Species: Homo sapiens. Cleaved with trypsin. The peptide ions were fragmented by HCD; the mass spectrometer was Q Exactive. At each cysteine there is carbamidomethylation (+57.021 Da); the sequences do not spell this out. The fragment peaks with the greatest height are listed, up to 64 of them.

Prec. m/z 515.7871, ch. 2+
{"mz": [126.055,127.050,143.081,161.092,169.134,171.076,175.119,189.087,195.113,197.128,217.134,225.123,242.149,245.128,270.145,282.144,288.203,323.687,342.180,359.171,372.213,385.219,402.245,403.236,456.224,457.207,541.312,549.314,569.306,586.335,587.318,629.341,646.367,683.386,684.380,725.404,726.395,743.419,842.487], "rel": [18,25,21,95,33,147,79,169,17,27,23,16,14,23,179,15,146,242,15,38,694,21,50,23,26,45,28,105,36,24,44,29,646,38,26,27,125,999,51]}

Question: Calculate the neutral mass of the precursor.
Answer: From (m/z − 1.00728) × 2 we get 1029.560 Da.

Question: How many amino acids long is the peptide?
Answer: Residue count: 9.

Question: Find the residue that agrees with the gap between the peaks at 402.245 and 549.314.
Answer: With a residue mass of 147.068, phenylalanine (F) matches the gap of 147.069.

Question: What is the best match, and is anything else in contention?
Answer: TSVPPFNLR (high, 99%)

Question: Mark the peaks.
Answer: 161.092 = a2, 169.134 = int(VP-CO), 171.076 = b2-H2O, 175.119 = y1, 189.087 = b2, 195.113 = int(PP), 197.128 = int(VP), 217.134 = int(PF-CO), 245.128 = int(PF), 270.145 = b3-H2O, 288.203 = y2, 323.687 = y5++, 342.180 = int(PPF), 359.171 = int(PFN), 372.213 = y6++, 385.219 = y3-NH3, 402.245 = y3, 456.224 = int(PPFN), 549.314 = y4, 569.306 = int(PPFNL), 646.367 = y5, 726.395 = y6-NH3, 743.419 = y6, 842.487 = y7

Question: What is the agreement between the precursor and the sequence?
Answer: -1.0 ppm, based on a calculated m/z of 515.7876.

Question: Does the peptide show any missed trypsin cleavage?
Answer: No site was missed.